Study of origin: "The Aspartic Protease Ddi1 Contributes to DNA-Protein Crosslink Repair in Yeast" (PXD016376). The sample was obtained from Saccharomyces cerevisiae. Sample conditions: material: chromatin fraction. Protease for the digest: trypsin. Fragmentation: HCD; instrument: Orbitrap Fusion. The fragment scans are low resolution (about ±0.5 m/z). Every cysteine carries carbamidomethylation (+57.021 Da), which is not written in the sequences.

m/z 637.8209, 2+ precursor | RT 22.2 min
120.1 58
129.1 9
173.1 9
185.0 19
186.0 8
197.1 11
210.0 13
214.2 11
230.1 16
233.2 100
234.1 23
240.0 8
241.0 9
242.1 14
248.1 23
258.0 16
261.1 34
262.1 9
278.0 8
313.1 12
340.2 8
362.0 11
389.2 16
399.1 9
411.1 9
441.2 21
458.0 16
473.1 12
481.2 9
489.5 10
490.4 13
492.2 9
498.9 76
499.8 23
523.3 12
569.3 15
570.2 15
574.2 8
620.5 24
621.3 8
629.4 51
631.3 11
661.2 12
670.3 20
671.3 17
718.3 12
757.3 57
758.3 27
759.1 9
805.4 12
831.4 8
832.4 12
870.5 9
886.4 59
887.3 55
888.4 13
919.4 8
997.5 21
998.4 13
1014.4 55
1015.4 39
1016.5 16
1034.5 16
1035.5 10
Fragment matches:
m/z 185.0: y1 +R(+10)
m/z 313.1: y2 +Q
m/z 441.2: y3 +Q
m/z 569.3: y4 +Q
m/z 670.3: y5 +T
m/z 757.3: y6 +S
m/z 886.4: y7 +E
m/z 1014.4: y8 +Q
m/z 261.1: b2 +FL
m/z 389.2: b3 +Q
m/z 997.5: y8-NH3
m/z 233.2: a2
m/z 758.3: y6 13C
m/z 998.4: y8-NH3 13C
m/z 1015.4: y8 13C
Likeliest peptide: FLQESTQQQR(+10) (confident, 99%)
Modified residues: a heavy SILAC label on R10 | Molecular formula: C47[13C]6H85N13[15N]4O19 | Theoretical neutral mass: 1273.6290 Da | Bonds covered: 8 of 9 | Residues the ladder does not order: F1-L2